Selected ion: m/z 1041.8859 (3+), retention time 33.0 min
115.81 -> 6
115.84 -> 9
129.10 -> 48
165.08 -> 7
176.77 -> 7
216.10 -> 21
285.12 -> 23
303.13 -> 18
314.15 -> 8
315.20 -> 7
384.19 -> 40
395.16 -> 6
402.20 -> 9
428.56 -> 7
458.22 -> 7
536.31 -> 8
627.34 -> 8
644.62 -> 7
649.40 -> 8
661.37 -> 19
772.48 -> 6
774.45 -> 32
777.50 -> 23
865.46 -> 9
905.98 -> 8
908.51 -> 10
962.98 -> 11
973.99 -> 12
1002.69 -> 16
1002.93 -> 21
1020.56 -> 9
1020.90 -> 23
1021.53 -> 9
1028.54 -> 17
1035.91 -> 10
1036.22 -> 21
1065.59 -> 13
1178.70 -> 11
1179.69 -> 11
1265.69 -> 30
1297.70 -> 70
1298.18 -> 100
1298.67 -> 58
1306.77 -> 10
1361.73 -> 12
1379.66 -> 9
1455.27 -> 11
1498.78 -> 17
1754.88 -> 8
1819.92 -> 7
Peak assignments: y5 661.37; y6 774.45; y11 1379.66; y22++ 1297.70; y23++ 1361.73; b2 216.10; b3 303.13; b4 402.20; b6 627.34; b10 1065.59; b12 1306.77; y17-NH3++ 1021.53; y22-CH4SO++ 1265.69; b3-H2O 285.12; b4-H2O 384.19; precursor-CH4SO+++ 1020.56; precursor-NH3+++ 1036.22; internal SVK 315.20; internal PPELV 536.31; internal PPELVI 649.40; precursor-CH4SO+++ M+1 1020.90
Match: SQSVKPPELVIKPVQNDM(+15.99)EVDIPEFLR (prob. 0.90)
Modified residues: oxidation on M18; Formula: C139H227N35O44S; Calculated monoisotopic mass: 3122.6322 Da; Precursor error: +1.2 ppm; Intensity explained: 45%; Backbone bonds with an ion: 10 of 26; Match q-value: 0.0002; Observed mass: 3122.636 Da

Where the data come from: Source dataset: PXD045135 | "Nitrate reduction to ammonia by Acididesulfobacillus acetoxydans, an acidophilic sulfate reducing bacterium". In terms of species, the sample is from Acididesulfobacillus acetoxydans. The sample: strain: DSM 29876; material: cells; medium: anoxic basal medium with glycerol and yeast extract; time: mid-exponential phase; treatment: sulfate as electron acceptor (20 mM sulfate). For digestion, trypsin was used. The instrument in this experiment was Orbitrap Exploris 480; ions were fragmented by HCD.